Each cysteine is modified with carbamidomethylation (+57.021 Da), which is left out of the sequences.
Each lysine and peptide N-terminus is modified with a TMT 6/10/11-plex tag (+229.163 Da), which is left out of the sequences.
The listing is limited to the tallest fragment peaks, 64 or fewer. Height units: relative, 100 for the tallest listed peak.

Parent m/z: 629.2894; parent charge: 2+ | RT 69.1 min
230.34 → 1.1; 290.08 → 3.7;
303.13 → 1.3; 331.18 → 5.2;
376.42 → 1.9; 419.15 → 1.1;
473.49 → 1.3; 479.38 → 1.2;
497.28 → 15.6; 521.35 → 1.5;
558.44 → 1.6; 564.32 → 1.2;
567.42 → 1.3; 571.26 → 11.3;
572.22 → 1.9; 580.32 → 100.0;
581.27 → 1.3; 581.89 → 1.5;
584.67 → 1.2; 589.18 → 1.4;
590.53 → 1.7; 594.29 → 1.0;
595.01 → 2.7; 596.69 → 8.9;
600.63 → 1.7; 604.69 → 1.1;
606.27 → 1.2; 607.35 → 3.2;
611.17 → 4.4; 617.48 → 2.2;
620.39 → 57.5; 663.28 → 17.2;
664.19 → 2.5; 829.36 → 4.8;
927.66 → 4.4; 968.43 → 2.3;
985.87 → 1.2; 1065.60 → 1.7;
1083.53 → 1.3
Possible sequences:
  TPS[Phospho]PFEDR: very high, 99%
PTMs: phosphorylation on S3
Molecular formula: C49[13C]4H82N12[15N]O20P
Precursor error: +0.1 ppm
Species: Mus musculus
Residues whose order the peaks leave open: P2-S3, P4-F5, D7-R8
Fragment assignments:
230.34 → 1.1 unassigned; 290.08 → 3.7 y2;
303.13 → 1.3 unassigned; 331.18 → 5.2 b1;
376.42 → 1.9 unassigned; 419.15 → 1.1 y3;
473.49 → 1.3 unassigned; 479.38 → 1.2 unassigned;
497.28 → 15.6 b3-H3PO4; 521.35 → 1.5 unassigned;
558.44 → 1.6 unassigned; 564.32 → 1.2 unassigned;
567.42 → 1.3 unassigned; 571.26 → 11.3 unassigned;
572.22 → 1.9 unassigned; 580.32 → 100.0 prec-H3PO4++;
581.27 → 1.3 unassigned; 581.89 → 1.5 unassigned;
584.67 → 1.2 unassigned; 589.18 → 1.4 unassigned;
590.53 → 1.7 unassigned; 594.29 → 1.0 b4-H3PO4;
595.01 → 2.7 unassigned; 596.69 → 8.9 unassigned;
600.63 → 1.7 unassigned; 604.69 → 1.1 unassigned;
606.27 → 1.2 unassigned; 607.35 → 3.2 unassigned;
611.17 → 4.4 unassigned; 617.48 → 2.2 unassigned;
620.39 → 57.5 prec-H2O++; 663.28 → 17.2 y5;
664.19 → 2.5 y5 iso1; 829.36 → 4.8 y7-H3PO4;
927.66 → 4.4 unassigned; 968.43 → 2.3 b6;
985.87 → 1.2 unassigned; 1065.60 → 1.7 unassigned;
1083.53 → 1.3 unassigned

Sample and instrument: The sample under study is from Mus musculus. The sample: material: striatum; treatment: L-DOPA; extract: phosphopeptide enrichment (Fe-NTA). Proteolysis: trypsin. Peptides were fragmented with CID and the spectra were recorded on Orbitrap Fusion. Low-resolution MS/MS; allow 0.5 m/z on fragment masses.